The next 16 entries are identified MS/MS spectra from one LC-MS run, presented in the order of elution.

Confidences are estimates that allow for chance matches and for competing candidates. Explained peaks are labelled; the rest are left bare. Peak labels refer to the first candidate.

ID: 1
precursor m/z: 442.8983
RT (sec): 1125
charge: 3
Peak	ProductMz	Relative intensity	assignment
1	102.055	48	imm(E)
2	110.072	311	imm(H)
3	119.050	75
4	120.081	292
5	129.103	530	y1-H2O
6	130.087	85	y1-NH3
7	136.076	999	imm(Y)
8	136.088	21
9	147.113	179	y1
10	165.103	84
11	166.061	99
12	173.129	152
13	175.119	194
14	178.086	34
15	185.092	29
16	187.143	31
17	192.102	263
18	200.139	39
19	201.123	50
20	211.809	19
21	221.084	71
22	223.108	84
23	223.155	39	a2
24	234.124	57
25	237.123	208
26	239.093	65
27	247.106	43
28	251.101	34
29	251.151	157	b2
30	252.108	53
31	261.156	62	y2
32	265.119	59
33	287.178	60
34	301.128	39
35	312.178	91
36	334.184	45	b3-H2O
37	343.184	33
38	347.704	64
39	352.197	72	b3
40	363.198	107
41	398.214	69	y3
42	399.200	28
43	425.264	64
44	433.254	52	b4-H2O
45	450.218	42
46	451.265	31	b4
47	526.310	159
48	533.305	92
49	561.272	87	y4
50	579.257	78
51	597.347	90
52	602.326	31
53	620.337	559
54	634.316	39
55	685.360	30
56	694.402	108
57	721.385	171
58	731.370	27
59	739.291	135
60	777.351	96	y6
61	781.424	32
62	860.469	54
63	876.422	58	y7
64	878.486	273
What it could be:
* IHTVVSEYHNK, secure
Likely also present: YTSGITSR (2+), giving y1 175.119, b2 265.119, y3 363.198, y5 533.305, y6 620.337, y7 721.385

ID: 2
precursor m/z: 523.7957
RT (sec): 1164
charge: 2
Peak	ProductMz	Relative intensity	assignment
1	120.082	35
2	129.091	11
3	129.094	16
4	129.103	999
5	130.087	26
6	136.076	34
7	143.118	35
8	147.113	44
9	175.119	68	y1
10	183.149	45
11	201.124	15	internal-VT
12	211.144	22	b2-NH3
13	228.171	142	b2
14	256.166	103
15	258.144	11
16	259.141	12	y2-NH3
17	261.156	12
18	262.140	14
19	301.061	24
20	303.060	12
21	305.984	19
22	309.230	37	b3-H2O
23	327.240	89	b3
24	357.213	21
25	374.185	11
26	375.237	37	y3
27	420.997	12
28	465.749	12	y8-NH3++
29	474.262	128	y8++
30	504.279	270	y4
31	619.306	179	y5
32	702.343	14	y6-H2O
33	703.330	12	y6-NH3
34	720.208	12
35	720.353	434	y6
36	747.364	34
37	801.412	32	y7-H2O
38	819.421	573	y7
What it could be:
* VKVTDEVTR, secure

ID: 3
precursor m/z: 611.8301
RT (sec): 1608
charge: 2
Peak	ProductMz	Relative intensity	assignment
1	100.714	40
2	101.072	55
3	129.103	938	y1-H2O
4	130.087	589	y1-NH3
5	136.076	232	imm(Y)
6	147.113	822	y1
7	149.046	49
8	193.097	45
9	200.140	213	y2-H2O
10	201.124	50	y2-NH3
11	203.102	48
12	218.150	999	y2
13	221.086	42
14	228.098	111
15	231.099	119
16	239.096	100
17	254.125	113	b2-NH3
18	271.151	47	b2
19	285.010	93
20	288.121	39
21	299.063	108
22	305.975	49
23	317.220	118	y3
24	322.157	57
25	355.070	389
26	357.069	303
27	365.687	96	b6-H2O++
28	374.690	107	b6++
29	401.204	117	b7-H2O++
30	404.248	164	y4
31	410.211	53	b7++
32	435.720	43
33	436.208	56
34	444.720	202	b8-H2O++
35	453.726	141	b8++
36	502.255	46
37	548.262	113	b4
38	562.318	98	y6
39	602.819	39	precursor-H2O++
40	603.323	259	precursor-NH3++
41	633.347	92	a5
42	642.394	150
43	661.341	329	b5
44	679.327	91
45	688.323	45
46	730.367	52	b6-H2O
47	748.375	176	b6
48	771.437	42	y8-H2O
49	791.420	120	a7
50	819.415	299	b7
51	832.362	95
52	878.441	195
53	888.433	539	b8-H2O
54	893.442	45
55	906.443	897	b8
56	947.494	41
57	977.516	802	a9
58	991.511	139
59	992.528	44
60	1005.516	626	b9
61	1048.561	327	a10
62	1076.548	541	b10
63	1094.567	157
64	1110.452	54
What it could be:
* NRYNISASVAK, secure

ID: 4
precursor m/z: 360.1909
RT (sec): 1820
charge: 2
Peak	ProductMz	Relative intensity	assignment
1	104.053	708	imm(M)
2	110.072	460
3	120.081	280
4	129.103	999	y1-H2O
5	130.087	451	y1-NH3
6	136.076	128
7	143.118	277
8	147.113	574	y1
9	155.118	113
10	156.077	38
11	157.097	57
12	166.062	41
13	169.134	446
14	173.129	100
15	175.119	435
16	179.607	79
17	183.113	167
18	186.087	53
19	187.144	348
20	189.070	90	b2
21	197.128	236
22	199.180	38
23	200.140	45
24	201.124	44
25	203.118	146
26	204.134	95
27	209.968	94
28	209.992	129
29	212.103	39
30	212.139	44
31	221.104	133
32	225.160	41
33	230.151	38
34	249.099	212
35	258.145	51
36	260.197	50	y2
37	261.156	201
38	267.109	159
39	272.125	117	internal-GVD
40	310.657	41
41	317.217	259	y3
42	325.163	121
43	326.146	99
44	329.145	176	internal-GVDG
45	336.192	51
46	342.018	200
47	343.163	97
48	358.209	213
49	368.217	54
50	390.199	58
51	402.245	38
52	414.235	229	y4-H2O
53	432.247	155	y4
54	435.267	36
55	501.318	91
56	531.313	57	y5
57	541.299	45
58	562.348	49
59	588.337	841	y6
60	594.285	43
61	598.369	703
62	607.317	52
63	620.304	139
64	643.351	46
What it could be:
* MGVDGIK, secure

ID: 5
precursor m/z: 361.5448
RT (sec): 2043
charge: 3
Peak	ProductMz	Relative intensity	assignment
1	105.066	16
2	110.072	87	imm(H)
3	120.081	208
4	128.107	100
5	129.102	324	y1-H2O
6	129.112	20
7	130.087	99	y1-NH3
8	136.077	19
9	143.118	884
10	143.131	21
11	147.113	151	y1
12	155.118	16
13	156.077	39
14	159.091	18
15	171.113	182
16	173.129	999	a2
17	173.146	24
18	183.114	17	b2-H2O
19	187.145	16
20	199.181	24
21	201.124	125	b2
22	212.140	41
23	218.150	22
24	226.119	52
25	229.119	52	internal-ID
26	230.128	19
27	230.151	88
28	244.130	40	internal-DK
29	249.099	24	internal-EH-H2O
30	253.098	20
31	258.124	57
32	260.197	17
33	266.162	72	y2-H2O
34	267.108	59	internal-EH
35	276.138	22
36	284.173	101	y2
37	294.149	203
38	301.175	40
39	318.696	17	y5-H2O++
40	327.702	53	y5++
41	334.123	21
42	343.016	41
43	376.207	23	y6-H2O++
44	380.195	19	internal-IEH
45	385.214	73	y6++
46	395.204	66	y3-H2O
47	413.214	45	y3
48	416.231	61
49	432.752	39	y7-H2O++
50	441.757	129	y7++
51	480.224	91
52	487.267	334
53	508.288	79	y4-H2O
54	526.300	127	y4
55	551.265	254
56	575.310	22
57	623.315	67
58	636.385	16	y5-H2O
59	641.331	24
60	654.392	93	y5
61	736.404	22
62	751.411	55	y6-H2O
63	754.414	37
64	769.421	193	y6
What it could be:
* SIIDKIEHK, secure

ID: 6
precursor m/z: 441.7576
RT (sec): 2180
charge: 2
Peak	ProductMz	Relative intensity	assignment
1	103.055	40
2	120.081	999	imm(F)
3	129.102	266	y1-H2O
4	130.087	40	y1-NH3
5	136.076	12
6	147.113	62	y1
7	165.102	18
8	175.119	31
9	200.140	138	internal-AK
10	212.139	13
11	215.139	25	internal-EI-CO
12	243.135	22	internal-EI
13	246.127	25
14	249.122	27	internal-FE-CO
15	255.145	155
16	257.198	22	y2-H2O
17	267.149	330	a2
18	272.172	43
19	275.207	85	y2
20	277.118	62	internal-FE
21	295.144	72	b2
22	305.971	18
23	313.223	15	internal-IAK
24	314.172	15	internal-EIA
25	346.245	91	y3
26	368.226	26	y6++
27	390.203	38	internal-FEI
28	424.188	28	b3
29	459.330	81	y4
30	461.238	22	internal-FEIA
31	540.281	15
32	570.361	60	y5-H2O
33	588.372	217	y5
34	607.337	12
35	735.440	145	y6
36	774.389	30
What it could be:
* FFEIAKK, secure

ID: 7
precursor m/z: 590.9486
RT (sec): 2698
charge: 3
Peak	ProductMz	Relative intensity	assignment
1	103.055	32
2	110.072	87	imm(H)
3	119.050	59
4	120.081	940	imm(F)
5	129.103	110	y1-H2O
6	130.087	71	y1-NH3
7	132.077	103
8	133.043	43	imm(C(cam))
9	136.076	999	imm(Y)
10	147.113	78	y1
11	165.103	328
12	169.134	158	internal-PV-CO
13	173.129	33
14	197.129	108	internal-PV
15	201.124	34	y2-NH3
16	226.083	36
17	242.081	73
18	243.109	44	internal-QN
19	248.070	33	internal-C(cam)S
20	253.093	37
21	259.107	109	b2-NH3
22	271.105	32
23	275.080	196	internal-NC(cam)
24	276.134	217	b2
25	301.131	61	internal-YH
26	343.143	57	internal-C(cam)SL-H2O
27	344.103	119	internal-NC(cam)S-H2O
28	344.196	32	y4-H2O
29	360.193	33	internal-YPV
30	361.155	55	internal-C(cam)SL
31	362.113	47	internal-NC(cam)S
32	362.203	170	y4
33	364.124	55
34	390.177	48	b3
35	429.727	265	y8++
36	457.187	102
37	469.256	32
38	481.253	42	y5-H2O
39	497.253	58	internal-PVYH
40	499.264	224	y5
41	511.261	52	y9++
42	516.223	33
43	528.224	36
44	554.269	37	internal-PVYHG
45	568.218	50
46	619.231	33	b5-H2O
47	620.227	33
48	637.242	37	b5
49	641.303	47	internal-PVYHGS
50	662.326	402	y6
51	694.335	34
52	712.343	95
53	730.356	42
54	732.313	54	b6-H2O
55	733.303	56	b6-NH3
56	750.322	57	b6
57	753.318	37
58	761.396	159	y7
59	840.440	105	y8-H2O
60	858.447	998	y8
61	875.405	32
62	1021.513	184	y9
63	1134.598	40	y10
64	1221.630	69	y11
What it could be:
* FQNC(cam)SLYPVYHGSAK, secure

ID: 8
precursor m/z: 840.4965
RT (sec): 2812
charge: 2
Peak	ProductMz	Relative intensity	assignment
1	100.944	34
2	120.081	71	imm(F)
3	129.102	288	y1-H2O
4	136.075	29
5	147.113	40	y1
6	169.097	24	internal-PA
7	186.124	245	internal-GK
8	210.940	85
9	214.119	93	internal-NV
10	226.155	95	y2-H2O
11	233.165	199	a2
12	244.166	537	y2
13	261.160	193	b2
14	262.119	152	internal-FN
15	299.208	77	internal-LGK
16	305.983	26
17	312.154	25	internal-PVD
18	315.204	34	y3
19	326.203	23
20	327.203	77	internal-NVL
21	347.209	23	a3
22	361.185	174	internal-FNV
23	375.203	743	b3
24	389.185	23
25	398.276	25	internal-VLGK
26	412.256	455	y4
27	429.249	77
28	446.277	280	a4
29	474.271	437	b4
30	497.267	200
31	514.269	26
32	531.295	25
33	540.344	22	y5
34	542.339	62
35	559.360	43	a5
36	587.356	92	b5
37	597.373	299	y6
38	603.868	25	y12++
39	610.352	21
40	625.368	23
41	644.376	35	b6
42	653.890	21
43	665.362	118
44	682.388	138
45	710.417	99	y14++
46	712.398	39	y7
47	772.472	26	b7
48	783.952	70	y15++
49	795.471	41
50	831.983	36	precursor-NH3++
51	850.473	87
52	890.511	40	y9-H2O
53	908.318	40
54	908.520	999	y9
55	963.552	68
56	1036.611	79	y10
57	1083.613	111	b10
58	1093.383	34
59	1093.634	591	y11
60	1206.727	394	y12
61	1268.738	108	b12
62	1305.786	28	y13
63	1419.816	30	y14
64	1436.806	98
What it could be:
* IFNVLGKPVDGKPAPK, secure

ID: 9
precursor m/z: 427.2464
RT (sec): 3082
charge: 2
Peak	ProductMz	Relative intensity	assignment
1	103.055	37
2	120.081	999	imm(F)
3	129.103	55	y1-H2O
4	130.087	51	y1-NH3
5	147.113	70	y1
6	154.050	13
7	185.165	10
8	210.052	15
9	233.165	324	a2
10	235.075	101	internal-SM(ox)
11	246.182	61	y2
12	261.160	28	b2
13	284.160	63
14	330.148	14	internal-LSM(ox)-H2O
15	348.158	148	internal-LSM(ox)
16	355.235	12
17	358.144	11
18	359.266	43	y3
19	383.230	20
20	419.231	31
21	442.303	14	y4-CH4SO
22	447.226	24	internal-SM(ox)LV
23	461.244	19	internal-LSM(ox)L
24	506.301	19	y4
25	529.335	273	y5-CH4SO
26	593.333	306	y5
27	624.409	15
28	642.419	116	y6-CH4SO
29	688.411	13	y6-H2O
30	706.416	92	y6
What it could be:
* FLSM(ox)LVK, secure

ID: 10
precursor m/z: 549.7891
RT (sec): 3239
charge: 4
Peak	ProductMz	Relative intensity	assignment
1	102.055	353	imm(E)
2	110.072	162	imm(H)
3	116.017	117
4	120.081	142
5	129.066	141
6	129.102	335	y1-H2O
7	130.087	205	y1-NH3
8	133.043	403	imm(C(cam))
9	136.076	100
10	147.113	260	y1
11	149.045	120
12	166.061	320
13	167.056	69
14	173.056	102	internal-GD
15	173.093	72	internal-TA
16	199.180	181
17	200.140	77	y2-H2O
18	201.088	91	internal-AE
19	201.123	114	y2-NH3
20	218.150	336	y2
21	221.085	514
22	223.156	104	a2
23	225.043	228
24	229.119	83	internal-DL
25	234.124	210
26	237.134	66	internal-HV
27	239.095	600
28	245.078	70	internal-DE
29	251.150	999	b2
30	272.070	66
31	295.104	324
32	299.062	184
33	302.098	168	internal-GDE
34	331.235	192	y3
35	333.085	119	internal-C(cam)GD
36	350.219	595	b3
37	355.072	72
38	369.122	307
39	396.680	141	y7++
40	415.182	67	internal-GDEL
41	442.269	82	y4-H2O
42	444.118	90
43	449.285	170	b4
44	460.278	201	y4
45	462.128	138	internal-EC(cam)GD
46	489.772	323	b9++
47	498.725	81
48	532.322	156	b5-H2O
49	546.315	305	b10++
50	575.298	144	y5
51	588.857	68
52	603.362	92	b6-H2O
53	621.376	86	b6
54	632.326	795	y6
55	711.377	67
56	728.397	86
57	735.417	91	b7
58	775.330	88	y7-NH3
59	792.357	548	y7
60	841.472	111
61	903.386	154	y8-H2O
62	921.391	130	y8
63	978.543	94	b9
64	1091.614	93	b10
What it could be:
* IHVVTANKDLLAEC(cam)GDELAK, secure

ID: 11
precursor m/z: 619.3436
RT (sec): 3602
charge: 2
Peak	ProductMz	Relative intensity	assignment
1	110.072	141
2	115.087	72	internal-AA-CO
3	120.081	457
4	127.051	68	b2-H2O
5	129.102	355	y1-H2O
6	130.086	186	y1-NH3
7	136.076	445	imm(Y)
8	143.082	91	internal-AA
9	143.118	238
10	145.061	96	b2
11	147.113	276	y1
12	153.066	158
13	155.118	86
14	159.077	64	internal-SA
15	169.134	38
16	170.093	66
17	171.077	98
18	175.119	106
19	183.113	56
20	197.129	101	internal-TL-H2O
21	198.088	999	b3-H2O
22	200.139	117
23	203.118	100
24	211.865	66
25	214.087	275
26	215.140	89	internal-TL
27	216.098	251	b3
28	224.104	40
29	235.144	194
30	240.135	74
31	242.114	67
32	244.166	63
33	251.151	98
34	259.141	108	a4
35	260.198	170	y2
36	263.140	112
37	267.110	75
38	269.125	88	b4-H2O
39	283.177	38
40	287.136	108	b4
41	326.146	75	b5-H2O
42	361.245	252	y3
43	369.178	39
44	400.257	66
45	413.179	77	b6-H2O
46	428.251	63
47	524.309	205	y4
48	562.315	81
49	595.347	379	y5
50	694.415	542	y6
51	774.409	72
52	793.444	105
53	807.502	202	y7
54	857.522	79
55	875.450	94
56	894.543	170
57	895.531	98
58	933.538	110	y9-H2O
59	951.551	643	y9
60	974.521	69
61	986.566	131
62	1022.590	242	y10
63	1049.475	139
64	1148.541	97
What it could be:
* GSAAGSIVAYTLK, secure

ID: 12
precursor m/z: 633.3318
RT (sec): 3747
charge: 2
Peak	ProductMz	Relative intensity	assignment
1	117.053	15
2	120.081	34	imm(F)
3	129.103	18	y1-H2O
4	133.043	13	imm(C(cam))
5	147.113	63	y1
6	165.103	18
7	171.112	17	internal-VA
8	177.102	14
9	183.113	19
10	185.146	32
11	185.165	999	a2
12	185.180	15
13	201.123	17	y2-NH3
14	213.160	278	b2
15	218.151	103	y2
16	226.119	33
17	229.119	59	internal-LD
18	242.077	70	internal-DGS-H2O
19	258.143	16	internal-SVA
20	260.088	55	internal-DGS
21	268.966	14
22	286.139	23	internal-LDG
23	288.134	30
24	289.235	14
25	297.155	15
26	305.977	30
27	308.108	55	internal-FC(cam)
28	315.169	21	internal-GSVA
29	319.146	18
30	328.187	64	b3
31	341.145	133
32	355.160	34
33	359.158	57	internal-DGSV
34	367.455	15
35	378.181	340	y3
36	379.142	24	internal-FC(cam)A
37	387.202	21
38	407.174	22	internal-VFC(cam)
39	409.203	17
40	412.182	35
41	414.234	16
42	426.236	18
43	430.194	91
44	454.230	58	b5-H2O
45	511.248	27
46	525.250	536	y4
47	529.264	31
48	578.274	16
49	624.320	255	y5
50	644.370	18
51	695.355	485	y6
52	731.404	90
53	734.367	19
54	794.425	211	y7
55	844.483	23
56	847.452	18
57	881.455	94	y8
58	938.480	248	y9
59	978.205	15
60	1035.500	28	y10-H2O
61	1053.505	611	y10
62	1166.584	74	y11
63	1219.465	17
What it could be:
* VLDGSVAVFC(cam)AK, secure

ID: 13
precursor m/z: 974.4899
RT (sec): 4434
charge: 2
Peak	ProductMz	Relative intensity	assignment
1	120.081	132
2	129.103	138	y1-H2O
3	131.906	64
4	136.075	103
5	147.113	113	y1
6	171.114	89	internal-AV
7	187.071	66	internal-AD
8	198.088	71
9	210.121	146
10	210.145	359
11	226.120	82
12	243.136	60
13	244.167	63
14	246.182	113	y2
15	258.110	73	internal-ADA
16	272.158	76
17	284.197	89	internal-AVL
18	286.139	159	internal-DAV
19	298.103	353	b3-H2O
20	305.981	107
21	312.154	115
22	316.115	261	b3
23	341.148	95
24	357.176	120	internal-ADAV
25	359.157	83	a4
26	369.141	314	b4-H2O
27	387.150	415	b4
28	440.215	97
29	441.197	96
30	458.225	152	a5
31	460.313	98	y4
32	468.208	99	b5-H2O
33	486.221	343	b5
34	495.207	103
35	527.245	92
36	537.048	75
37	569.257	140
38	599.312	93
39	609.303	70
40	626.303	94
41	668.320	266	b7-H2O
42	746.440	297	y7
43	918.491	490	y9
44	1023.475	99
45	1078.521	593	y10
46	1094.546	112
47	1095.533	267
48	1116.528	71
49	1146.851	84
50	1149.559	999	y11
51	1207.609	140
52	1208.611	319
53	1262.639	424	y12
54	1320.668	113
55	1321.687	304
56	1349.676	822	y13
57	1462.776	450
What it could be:
* EADAVLSLAC(cam)GDGTQTIVK, secure

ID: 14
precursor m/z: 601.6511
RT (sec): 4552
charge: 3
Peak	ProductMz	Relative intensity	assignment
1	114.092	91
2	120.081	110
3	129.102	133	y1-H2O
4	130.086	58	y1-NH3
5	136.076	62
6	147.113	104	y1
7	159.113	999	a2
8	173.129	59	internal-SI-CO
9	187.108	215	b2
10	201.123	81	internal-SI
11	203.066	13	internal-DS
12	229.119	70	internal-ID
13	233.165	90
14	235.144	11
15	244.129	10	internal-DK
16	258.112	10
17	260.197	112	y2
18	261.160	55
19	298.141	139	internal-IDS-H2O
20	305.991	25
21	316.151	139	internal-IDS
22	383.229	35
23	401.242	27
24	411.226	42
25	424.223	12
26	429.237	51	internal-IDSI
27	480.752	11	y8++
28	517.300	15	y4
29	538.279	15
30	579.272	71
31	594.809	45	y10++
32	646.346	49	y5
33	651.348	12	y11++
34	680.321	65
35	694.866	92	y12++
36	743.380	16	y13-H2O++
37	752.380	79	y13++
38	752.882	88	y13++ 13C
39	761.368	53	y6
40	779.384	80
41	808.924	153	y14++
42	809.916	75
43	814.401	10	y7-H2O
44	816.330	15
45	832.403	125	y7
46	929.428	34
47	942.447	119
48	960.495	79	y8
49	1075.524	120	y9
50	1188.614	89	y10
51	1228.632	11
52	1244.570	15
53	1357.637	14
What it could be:
* SVIDSILDKADEQEIK, secure

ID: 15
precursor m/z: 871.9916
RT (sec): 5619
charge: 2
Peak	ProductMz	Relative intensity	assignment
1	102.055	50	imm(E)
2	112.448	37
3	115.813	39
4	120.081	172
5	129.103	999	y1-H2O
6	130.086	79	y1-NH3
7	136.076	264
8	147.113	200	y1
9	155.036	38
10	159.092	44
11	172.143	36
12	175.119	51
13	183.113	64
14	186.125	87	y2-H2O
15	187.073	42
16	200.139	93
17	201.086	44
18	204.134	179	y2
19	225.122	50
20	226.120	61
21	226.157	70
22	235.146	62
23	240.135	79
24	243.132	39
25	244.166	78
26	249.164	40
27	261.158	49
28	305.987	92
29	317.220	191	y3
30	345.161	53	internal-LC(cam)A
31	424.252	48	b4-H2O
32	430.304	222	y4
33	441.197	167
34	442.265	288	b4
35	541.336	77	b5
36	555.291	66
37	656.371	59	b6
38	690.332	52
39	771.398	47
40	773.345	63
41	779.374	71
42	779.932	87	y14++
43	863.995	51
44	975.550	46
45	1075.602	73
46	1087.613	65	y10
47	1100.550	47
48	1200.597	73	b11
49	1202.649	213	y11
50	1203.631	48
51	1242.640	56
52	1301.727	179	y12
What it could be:
* LAKEVDAELC(cam)AILLGK, secure

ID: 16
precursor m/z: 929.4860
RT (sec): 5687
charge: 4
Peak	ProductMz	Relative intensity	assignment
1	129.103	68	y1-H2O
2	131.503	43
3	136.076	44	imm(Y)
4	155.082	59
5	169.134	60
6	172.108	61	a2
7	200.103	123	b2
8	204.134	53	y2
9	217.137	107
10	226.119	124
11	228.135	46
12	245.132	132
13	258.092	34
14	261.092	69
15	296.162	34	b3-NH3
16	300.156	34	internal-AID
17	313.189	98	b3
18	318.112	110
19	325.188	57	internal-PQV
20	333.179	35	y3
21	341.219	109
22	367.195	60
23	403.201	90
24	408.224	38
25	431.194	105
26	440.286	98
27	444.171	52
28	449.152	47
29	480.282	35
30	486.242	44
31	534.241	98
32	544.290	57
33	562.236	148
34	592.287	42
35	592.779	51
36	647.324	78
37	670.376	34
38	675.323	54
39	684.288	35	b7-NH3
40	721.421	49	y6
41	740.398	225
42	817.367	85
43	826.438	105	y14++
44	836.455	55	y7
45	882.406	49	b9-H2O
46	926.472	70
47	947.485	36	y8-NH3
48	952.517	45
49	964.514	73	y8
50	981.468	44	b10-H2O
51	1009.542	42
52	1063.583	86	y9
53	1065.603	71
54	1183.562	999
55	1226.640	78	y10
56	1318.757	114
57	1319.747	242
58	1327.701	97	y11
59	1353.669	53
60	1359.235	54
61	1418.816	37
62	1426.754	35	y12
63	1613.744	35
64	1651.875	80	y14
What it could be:
* QAIDGDTAQVGPQIAEKLDIPQVTYVQDFKIEGK, probable
Likely also present: IMMEGIPC(cam)WPYIGYK (2+), giving b2 245.132, y4 480.282, b5 562.236, b6 675.323, y6 740.398, y9 1183.562, y11 1353.669

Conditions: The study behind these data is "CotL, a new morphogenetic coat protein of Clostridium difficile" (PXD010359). Species: Clostridioides difficile 630. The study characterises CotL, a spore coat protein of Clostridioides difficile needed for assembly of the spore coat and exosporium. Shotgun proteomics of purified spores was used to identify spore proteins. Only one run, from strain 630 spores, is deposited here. The proteins had been digested by trypsin. Acquisition: HCD on Q Exactive HF.